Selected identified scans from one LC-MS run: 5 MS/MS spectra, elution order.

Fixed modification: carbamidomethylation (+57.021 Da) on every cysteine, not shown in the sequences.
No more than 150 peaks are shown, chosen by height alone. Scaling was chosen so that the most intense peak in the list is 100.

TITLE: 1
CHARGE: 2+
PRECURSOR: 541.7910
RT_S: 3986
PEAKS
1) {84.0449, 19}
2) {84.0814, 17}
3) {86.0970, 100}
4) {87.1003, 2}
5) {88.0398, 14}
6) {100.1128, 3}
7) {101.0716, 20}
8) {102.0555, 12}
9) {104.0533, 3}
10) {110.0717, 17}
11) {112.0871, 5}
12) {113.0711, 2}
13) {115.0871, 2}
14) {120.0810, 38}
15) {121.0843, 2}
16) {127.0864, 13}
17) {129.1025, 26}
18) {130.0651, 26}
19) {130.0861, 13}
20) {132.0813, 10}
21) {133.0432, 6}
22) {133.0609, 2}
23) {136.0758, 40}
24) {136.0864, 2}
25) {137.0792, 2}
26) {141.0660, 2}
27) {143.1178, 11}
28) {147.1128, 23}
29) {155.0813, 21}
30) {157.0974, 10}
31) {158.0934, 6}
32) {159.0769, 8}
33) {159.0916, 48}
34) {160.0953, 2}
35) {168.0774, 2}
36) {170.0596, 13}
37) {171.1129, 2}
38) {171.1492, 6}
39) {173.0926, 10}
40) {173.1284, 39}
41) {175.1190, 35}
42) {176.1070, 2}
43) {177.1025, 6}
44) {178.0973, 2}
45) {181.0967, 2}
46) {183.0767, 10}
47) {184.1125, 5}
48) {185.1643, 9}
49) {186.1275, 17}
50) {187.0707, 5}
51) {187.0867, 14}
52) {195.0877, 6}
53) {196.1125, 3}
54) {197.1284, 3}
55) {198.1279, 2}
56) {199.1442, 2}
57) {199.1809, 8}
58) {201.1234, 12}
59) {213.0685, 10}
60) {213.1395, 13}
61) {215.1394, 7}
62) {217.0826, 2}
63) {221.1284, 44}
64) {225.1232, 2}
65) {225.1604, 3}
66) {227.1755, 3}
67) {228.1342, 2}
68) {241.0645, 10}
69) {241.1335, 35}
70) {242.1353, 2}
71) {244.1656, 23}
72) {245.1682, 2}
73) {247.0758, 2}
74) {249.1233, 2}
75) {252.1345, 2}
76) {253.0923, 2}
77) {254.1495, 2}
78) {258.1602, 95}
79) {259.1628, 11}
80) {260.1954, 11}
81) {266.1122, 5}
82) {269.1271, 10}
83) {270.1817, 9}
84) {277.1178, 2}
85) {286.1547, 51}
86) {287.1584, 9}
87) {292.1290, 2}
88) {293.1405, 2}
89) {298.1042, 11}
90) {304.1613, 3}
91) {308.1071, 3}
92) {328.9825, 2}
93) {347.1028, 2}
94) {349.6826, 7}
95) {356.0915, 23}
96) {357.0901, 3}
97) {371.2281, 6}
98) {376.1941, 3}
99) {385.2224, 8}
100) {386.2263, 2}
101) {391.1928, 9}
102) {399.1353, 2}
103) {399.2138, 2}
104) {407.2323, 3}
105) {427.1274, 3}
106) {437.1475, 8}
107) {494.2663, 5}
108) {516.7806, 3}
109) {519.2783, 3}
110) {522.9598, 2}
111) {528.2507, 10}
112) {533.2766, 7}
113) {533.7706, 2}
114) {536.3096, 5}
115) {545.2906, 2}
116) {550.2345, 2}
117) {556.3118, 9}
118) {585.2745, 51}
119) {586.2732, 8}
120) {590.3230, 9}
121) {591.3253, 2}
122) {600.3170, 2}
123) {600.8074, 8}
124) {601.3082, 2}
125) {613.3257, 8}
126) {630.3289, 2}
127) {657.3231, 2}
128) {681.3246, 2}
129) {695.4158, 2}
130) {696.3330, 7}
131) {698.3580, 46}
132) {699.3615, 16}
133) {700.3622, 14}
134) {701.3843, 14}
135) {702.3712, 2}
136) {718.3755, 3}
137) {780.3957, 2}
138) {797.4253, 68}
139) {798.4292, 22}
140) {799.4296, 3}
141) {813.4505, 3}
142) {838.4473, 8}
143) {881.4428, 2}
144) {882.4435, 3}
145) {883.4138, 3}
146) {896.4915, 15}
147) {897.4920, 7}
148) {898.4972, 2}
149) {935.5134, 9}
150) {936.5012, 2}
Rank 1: WVVLGHSER
Posterior probability: 99%
Fragment ions: 84.0449 immonium E-H2O, 86.0970 immonium L/I, 87.1003 immonium L/I M+1, 102.0555 immonium E, 110.0717 immonium H, 112.0871 immonium R-NH3, 143.1178 int LG-CO, 158.0934 y1-NH3, 159.0916 immonium W, 160.0953 immonium W M+1, 171.1129 int LG, 171.1492 int VV-CO, 175.1190 y1, 195.0877 int GH, 199.1442 int VV, 217.0826 int SE, 258.1602 a2, 259.1628 a2 M+1, 270.1817 int VLG, 286.1547 b2, 287.1584 b2 M+1, 293.1405 y5^2, 304.1613 y2, 349.6826 y6^2, 385.2224 b3, 386.2263 b3 M+1, 391.1928 y3, 399.2138 y7^2, 528.2507 y4, 533.2766 prec-NH3^2, 585.2745 y5, 586.2732 y5 M+1, 681.3246 y6-NH3, 698.3580 y6, 699.3615 y6 M+1, 700.3622 y6 M+2, 780.3957 y7-NH3, 797.4253 y7, 798.4292 y7 M+1, 799.4296 y7 M+2, 896.4915 y8, 897.4920 y8 M+1, 898.4972 y8 M+2

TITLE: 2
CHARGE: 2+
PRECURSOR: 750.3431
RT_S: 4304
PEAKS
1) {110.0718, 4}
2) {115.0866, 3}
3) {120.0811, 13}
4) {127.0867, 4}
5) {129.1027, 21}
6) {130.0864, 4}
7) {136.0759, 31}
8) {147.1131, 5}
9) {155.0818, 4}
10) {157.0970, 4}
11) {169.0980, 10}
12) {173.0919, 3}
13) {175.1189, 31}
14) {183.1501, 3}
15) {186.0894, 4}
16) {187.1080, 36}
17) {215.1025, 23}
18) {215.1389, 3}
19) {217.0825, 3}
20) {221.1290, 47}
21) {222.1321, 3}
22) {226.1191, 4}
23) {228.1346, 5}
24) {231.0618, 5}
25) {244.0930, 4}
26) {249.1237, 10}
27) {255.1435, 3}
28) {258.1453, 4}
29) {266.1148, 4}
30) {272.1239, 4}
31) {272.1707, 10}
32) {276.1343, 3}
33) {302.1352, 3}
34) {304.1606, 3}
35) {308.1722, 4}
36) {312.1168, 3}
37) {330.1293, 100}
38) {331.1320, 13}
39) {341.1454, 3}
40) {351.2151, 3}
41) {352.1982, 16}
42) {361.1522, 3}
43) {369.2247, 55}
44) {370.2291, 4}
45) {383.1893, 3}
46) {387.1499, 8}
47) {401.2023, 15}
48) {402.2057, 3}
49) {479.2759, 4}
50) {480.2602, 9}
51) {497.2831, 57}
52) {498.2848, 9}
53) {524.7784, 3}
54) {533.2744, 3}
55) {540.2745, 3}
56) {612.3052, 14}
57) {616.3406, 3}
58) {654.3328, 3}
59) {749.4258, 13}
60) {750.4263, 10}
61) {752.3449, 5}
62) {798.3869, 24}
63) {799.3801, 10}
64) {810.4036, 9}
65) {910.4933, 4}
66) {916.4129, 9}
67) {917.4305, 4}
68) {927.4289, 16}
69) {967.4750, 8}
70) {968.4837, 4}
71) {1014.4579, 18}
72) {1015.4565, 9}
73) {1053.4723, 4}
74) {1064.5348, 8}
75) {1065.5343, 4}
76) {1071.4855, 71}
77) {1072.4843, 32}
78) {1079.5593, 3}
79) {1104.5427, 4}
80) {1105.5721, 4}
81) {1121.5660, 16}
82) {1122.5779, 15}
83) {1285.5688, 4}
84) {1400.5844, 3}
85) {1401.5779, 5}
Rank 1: VDDVGSEWDQPPR
Posterior probability: 99%
Fragment ions: 129.1027 int VG-CO, 157.0970 int VG, 175.1189 y1, 187.1080 a2, 215.1025 b2, 217.0825 int SE, 226.1191 int QP, 231.0618 int DD, 244.0930 int DQ, 255.1435 y2-NH3, 272.1239 int DVG, 272.1707 y2, 302.1352 a3, 312.1168 b3-H2O, 330.1293 b3, 331.1320 b3 M+1, 341.1454 int DQP, 351.2151 y3-H2O, 352.1982 y3-NH3, 369.2247 y3, 370.2291 y3 M+1, 387.1499 int DDVG, 480.2602 y4-NH3, 497.2831 y4, 498.2848 y4 M+1, 612.3052 y5, 798.3869 y6, 927.4289 y7, 1014.4579 y8, 1015.4565 y8 M+1, 1053.4723 y9-H2O, 1071.4855 y9, 1072.4843 y9 M+1, 1285.5688 y11, 1400.5844 y12, 1401.5779 y12 M+1

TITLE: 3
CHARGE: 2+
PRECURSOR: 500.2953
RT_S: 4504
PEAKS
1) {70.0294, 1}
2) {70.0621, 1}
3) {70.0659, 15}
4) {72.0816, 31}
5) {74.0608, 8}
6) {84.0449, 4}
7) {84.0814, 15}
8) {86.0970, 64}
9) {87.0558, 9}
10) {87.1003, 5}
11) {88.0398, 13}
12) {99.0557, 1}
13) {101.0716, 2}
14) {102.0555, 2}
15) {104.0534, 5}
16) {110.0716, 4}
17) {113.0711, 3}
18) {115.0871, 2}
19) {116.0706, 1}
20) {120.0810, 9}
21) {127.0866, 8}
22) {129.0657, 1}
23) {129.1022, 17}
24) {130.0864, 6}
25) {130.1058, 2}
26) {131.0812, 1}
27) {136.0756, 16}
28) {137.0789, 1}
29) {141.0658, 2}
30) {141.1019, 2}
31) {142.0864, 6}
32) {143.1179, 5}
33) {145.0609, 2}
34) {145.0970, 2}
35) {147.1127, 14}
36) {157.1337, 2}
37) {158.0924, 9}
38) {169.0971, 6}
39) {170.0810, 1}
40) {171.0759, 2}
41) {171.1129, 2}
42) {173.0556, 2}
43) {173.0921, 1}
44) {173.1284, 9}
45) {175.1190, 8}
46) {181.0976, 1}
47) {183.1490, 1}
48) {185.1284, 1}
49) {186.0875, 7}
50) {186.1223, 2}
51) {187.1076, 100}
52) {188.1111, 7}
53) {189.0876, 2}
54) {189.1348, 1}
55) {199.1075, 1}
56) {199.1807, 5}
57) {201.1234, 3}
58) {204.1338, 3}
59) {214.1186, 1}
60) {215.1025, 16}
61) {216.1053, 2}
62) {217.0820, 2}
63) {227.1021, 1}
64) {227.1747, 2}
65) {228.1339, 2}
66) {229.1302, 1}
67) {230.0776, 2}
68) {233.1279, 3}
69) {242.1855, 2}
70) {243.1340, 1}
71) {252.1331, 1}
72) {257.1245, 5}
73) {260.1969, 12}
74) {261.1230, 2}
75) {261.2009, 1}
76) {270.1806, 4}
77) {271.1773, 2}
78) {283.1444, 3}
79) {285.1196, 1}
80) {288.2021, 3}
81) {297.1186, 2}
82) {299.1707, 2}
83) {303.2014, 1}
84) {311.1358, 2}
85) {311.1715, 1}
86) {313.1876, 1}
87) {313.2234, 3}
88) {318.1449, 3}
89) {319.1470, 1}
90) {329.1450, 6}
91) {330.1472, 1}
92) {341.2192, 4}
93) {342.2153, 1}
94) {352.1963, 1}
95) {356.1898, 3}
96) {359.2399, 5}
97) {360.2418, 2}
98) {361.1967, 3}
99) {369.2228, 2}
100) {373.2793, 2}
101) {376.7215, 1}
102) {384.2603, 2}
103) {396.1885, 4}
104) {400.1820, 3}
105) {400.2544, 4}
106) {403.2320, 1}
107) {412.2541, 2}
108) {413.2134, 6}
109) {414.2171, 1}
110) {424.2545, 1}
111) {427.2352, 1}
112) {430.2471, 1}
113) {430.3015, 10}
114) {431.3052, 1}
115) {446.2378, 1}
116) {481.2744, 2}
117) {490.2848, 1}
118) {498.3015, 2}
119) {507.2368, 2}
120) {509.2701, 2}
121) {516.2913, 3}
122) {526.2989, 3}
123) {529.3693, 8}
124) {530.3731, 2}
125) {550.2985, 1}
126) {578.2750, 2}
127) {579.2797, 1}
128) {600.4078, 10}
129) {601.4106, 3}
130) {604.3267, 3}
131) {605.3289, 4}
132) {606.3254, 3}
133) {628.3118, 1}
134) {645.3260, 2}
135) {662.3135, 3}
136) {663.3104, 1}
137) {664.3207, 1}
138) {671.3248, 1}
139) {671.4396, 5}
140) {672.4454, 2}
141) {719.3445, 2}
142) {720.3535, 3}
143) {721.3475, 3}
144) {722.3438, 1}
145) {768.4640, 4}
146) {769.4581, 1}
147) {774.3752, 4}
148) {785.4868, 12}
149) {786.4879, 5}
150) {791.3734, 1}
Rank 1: DVNAAVGIIK
Posterior probability: 99%
Fragment ions: 72.0816 immonium V, 84.0814 immonium K-NH3, 86.0970 immonium L/I, 87.0558 immonium N, 87.1003 immonium L/I M+1, 88.0398 a1, 129.1022 y1-H2O, 130.0864 y1-NH3, 130.1058 y1-H2O M+1, 143.1179 int AV-CO, 147.1127 y1, 158.0924 int NA-CO, 171.1129 int AV, 186.0875 int NA, 186.1223 int VN-CO, 187.1076 a2, 188.1111 a2 M+1, 199.1807 int II-CO, 214.1186 int VN, 215.1025 b2, 216.1053 b2 M+1, 227.1747 int II, 228.1339 int AVG, 242.1855 y2-H2O, 257.1245 int NAA, 260.1969 y2, 261.2009 y2 M+1, 270.1806 int VGI, 299.1707 int AAVG, 311.1358 b3-H2O, 329.1450 b3, 330.1472 b3 M+1, 341.2192 int AVGI, 356.1898 int VNAA, 373.2793 y3, 400.1820 b4, 430.3015 y4, 431.3052 y4 M+1, 529.3693 y5, 530.3731 y5 M+1, 600.4078 y6, 601.4106 y6 M+1, 671.4396 y7, 672.4454 y7 M+1, 768.4640 y8-NH3, 785.4868 y8, 786.4879 y8 M+1

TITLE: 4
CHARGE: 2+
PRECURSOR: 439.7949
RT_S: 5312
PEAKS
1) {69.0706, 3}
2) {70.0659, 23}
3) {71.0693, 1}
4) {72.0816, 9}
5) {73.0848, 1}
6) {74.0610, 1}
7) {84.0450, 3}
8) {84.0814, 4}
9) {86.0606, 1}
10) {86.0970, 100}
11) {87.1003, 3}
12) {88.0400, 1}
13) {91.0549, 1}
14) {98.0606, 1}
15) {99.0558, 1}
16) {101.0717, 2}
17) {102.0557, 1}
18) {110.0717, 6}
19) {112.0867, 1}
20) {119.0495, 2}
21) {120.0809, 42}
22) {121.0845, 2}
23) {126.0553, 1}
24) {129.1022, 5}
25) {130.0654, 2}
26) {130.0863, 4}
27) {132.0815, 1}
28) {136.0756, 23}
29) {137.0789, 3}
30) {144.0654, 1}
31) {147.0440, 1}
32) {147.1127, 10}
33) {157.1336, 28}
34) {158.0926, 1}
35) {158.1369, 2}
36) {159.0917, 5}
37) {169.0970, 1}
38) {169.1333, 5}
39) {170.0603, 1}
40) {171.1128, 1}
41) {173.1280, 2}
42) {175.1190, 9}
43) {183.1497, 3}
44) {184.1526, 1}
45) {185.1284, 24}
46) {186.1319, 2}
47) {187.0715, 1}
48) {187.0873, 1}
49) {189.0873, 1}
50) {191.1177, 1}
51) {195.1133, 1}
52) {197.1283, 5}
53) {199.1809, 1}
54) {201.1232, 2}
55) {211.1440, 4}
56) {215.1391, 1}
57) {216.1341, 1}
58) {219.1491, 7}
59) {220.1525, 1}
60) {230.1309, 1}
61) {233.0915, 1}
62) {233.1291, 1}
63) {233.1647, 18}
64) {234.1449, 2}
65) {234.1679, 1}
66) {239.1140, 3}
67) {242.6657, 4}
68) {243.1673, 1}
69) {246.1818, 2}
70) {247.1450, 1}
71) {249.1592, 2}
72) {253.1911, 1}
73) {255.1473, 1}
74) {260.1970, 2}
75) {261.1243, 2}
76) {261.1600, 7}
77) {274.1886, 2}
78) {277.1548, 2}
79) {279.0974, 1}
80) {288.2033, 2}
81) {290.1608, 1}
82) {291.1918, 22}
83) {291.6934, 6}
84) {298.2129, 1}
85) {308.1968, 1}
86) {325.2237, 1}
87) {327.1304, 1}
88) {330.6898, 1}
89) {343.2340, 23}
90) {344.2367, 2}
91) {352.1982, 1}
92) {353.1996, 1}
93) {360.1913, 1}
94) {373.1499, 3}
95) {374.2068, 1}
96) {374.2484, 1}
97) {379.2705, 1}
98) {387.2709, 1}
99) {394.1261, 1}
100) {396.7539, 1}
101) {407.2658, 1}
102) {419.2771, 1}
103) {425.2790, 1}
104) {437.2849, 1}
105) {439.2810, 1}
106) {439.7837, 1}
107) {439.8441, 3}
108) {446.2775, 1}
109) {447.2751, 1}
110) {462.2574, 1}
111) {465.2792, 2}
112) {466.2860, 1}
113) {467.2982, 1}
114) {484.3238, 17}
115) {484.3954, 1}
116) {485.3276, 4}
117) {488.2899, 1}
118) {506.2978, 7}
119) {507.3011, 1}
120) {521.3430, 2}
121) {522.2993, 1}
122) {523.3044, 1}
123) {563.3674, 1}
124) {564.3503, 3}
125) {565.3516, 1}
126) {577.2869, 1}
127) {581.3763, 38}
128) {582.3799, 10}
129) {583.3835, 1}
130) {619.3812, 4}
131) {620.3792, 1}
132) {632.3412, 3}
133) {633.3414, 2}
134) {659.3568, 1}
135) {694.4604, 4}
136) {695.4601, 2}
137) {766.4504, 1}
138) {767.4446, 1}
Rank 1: AIIPPLVR
Posterior probability: 99%
Fragment ions: 70.0659 immonium P, 71.0693 immonium P M+1, 72.0816 immonium V, 73.0848 immonium V M+1, 86.0970 immonium L/I, 87.1003 immonium L/I M+1, 112.0867 immonium R-NH3, 157.1336 a2, 158.0926 y1-NH3, 158.1369 a2 M+1, 175.1190 y1, 183.1497 int IP-CO, 184.1526 int IP-CO M+1, 185.1284 b2, 186.1319 b2 M+1, 195.1133 int PP, 211.1440 int IP, 242.6657 y4^2, 243.1673 y4^2 M+1, 274.1886 y2, 291.1918 y5^2, 291.6934 y5^2 M+1, 298.2129 b3, 308.1968 int IPP, 387.2709 y3, 407.2658 int PPLV, 467.2982 y4-NH3, 484.3238 y4, 485.3276 y4 M+1, 564.3503 y5-NH3, 565.3516 y5-NH3 M+1, 581.3763 y5, 582.3799 y5 M+1, 583.3835 y5 M+2, 694.4604 y6, 695.4601 y6 M+1

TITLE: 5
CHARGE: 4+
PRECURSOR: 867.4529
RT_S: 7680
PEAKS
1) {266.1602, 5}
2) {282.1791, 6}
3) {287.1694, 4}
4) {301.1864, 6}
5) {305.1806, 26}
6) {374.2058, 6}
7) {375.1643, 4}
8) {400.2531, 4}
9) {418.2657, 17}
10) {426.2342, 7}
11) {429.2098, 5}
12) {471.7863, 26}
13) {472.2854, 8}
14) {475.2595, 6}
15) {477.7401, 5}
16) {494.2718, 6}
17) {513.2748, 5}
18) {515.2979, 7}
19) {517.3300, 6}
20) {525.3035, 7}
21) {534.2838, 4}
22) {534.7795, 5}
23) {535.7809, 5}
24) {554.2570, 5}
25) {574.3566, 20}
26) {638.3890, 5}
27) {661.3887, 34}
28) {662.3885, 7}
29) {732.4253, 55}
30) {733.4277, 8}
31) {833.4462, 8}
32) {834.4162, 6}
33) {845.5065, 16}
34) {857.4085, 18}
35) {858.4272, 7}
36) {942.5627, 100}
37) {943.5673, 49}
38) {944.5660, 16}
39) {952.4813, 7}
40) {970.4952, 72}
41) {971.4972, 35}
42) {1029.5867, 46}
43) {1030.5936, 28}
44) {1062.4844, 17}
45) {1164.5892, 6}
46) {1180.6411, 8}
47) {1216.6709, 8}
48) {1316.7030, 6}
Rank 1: HKVESEFLPLYTNYGTGLTTWSPLASGVLTGK
Posterior probability: 99%
Fragment ions: 266.1602 b2, 282.1791 int PLA, 287.1694 y3-H2O, 305.1806 y3, 374.2058 int PLY, 375.1643 int TWS, 400.2531 y4-H2O, 418.2657 y4, 426.2342 int PLASG, 429.2098 b7^2, 471.7863 y10^2, 472.2854 y10^2 M+1, 494.2718 b4, 515.2979 y11^2, 517.3300 y5, 525.3035 int PLASGV, 534.2838 b9^2, 574.3566 y6, 661.3887 y7, 662.3885 y7 M+1, 732.4253 y8, 733.4277 y8 M+1, 845.5065 y9, 857.4085 b7, 942.5627 y10, 943.5673 y10 M+1, 944.5660 y10 M+2, 952.4813 b8-H2O, 970.4952 b8, 971.4972 b8 M+1, 1029.5867 y11, 1030.5936 y11 M+1, 1180.6411 b10, 1316.7030 y13

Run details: The sample was taken from Glycine max. Sample details: material: leaf; setting: growth chamber, vermiculite; time: 28 days after planting. Peptides were produced with trypsin as the protease. The peptides were measured on Q Exactive HF.